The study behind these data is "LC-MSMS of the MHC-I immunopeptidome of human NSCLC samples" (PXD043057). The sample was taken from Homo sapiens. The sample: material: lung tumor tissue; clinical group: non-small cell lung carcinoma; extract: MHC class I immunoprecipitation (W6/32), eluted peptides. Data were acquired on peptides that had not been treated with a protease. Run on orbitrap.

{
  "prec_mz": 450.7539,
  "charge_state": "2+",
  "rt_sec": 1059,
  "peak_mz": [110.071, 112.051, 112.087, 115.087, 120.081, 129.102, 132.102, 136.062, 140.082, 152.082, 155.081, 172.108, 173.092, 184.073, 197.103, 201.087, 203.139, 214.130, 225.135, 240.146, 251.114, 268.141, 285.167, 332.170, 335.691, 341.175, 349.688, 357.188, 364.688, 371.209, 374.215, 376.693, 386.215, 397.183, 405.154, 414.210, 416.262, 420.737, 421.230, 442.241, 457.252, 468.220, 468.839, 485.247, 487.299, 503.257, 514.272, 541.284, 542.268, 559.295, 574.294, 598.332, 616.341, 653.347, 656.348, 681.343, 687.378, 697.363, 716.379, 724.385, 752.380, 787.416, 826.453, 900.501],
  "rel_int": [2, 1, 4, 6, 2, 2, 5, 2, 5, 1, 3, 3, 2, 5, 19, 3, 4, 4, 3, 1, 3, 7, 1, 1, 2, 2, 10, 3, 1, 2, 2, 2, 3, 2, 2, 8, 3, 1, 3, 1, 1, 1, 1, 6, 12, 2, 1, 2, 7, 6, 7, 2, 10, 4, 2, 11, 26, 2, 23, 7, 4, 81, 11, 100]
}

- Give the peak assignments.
  132.10  y1 +L
203.14  y2 +A
416.26  y4 +GR
487.30  y5 +A
616.34  y6 +E
687.38  y7 +A
214.13  b2 +GR
285.17  b3 +A
414.21  b4 +E
485.25  b5 +A
542.27  b6 +G
349.69  b7(2+) +R
598.33  y6-H2O
826.45  y8-NH3
197.10  b2-NH3
268.14  b3-NH3
397.18  b4-NH3
468.22  b5-NH3
681.34  b7-NH3
341.18  b7-NH3(2+)
752.38  b8-NH3
376.69  b8-NH3(2+)
386.22  a4
457.25  a5
514.27  a6
442.24  precursor-NH3(2+)
900.50  precursor
357.19  internal RAE
112.09  Imm-R-NH3

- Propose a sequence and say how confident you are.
  GRAEAGRAL
ID confidence: very high, 99%

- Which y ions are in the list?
  y1, y2, y4, y5, y6 and y7.